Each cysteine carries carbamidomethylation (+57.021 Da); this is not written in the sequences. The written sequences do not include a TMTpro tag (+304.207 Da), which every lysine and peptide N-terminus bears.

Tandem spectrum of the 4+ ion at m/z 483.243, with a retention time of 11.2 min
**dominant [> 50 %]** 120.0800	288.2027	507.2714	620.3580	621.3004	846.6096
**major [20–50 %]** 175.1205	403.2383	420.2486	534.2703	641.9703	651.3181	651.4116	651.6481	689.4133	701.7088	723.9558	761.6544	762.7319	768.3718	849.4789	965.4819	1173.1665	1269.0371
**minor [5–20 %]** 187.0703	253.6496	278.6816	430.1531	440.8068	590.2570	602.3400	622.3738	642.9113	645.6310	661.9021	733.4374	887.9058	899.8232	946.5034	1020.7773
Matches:
1. DSLLQDGEFSMDLR, probability 99%
Modifications: only the fixed ones; Chemical formula: C76[13C]7H133N19[15N]2O29S; Bonds covered: 9 of 13; Species: Homo sapiens; Measured neutral mass: 1928.943 Da
Annotated peaks:
b2: 507.2714
y2: 288.2027
immonium F: 120.0800
y5: 621.3004
b3: 620.3580
y4: 534.2703
prec^2: 965.4819
y1: 175.1205
b1: 420.2486
y6: 768.3718
y10-H2O^2: 590.2570
b3-H2O: 602.3400
b4: 733.4374
int. GE: 187.0703

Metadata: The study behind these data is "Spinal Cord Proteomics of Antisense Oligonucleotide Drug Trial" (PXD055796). Taxonomy: Homo sapiens. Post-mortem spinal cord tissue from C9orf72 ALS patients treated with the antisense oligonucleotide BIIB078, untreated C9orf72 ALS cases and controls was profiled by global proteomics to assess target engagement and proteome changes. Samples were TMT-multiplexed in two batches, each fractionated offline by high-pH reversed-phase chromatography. Conditions of this sample: run type: fraction series; material: spinal cord tissue; extract: high-pH reversed-phase peptide fraction; fraction: 55. The digest was prepared with trypsin. Instrument: Orbitrap Astral (fragmentation by HCD).